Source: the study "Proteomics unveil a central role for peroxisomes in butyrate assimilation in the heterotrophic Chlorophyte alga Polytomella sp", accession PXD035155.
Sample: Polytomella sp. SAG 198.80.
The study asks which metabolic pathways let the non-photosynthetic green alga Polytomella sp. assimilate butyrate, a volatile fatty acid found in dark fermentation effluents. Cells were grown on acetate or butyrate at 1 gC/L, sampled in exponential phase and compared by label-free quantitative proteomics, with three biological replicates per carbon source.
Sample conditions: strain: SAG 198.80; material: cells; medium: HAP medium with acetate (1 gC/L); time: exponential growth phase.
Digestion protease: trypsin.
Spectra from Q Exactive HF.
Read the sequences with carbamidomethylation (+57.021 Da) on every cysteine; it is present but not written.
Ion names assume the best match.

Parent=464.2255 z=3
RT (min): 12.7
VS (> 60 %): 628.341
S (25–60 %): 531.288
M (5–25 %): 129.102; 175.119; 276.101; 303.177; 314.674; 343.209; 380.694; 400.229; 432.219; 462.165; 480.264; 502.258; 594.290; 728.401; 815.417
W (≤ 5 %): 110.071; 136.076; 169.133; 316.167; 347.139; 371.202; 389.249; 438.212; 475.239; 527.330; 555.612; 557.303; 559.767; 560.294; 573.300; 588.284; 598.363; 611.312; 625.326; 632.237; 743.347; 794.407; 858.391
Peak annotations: 175.12 (y1 +R), 303.18 (y2 +Q), 432.22 (y3 +E), 531.29 (y4 +V), 628.34 (y5 +P), 314.67 (y5++), 276.10 (b2 +M(ox)Q), 347.14 (b3 +A), 462.17 (b4 +D), 611.31 (y5-NH3), 632.24 (b6-H2O)
Suggested sequence: M(ox)QADSTLPVEQR - 99%
Elemental formula: C56H95N17O22S
Calculated mass: 1389.6558 Da
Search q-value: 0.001
Protein match: Uncharacterized protein (PPAR00522_LOCUS8147, A0A6U0UXS4)
Position in protein: 133-144